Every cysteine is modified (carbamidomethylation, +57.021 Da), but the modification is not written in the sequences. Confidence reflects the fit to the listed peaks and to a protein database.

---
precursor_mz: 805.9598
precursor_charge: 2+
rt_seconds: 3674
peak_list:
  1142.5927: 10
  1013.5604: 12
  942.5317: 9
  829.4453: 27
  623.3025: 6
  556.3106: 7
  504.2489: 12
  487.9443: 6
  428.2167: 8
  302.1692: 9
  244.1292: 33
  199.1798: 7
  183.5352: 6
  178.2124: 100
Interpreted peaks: 829.4453: y(8), 942.5317: y(9), 1013.5604: y(10), 1142.5927: y(11), 199.1798: a(2), 556.3106: int(IK(gg)EA)
Best candidate: IIK(gg)EALPDGVNISK
How sure: very likely, 90%
Modified residues: a diglycine remnant of ubiquitin on K3
Cleavages seen: 4 of 13
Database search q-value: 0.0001
Species: Homo sapiens

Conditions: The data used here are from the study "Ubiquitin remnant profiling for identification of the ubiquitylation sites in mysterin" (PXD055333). Taxon: Homo sapiens. Experimental condition: strain: HEK293T; material: cells; genotype: mysterin wild type overexpression; extract: K-ε-GG ubiquitin remnant peptide enrichment. Proteins were digested with trypsin. The instrument was Orbitrap Fusion Lumos, and the fragmentation method was HCD.